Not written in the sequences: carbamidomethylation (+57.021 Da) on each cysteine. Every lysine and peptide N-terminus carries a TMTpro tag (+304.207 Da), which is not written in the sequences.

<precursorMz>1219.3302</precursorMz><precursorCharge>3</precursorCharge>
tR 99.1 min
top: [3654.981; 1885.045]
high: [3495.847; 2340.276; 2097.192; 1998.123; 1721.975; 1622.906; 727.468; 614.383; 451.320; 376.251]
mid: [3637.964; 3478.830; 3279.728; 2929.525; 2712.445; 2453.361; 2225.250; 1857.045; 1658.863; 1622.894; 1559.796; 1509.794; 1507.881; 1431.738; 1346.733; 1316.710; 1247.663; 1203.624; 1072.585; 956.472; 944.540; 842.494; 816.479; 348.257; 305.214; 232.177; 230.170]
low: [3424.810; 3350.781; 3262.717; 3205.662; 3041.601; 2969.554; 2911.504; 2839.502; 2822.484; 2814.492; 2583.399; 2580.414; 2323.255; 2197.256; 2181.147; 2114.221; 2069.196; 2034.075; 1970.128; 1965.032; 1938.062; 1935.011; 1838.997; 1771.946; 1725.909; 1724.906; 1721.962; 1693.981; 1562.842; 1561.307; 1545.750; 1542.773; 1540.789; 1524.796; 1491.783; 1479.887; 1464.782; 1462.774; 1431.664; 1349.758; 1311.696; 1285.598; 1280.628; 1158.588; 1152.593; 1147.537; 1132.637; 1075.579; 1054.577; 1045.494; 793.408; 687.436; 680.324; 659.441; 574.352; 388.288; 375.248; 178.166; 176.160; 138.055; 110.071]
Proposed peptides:
1) APTIEQMKDVYIVQDLMETDLYK [99%]
Modifications: only the fixed ones | Molecular formula: C146[13C]21H270N30[15N]6O49S2 | Theoretical neutral mass: 3654.9710 Da | Error: -0.6 ppm | Bond coverage: 20 of 22 | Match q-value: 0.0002 | Taxon: Rattus norvegicus | Observed mass: 3654.969 Da | Order not shown by the fragments: P2-T3, E18-T19
Peak assignments:
1885.045  b11
1998.123  b12
376.251  b1
1622.906  b9
2340.276  b15
1721.975  b10
2097.192  b13
451.320  y1
727.468  y3
614.383  y2
1203.624  y7
1072.585  y6
1316.710  y8
842.494  y4
2453.361  b16
1658.863  y11
1559.796  y10
1431.738  y9
2929.525  b20
2225.250  b14
944.540  b6
1507.881  b8
305.214  cleaved tag
1857.045  a11
2712.445  y17
348.257  a1
816.479  b5
687.436  b4
1970.128  a12
574.352  b3
1075.579  b7
1693.981  a10
1542.773  y10-NH3
1771.946  y12
1935.011  y13
1054.577  y6-H2O
3262.717  y22-H2O
2969.554  y19
3205.662  b22
2323.255  b15-NH3
2911.504  b20-H2O
2814.492  b19
2197.256  a14
659.441  a4
2034.075  y14
2069.196  a13
1479.887  a8
2822.484  y18-H2O

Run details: The sample analysed here came from Rattus norvegicus. Sample conditions: material: hippocampus; time: aged (70 weeks old at start); tmt mix: ethanol gavage and water gavage rats; fraction: 4. The digest was prepared with trypsin. Mass spectrometer used: Q Exactive HF.